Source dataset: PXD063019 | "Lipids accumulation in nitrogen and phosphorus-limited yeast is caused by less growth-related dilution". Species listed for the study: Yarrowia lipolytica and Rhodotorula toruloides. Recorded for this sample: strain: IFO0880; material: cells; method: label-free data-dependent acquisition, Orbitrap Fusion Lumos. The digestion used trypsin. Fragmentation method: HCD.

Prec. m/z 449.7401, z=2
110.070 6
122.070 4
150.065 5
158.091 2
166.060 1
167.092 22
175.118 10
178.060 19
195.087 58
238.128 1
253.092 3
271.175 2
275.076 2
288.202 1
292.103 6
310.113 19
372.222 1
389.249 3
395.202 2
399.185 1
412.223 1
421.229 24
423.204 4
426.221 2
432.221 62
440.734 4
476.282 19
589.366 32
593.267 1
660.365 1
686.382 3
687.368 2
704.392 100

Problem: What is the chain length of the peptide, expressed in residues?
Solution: It contains 8 residues.

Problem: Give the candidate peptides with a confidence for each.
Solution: GHDLSTLR (prob. 99%)

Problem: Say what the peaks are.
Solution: imm. H = 110.070, y1-17 = 158.091, a2 = 167.092, y1 = 175.118, b2 = 195.087, int HD = 253.092, y2-17 = 271.175, y2 = 288.202, b3-18 = 292.103, b3 = 310.113, y3-17 = 372.222, y3 = 389.249, y7-18^2+ = 412.223, y7^2+ = 421.229, precursor-18^2+ = 440.734, y4 = 476.282, y5 = 589.366, b6-18 = 593.267, y6-18 = 686.382, y6-17 = 687.368, y6 = 704.392